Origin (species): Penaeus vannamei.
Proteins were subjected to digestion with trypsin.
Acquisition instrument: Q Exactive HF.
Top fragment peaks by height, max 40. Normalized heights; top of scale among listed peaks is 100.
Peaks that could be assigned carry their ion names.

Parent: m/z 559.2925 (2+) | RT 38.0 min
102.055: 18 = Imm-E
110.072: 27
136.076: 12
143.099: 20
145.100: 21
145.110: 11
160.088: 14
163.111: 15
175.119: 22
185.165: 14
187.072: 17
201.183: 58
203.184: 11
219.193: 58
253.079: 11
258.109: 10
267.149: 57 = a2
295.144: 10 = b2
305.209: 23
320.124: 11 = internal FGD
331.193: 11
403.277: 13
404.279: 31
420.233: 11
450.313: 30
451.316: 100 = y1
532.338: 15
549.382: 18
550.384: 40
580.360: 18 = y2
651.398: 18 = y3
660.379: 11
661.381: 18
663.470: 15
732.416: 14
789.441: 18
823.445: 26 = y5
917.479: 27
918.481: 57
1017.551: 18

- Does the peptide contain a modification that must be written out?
  Yes. Present: an iTRAQ 8-plex tag on K7.

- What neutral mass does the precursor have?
  That works out to 1116.570 Da: (m/z − 1.00728) × 2.

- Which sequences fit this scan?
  {"FFGDAEK[iTRAQ8plex]": 0.95}

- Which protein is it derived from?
  Calreticulin (C7M84_018666, A0A3R7PYG5), residues 54 to 60 (not unique: other genes encoding it, 1).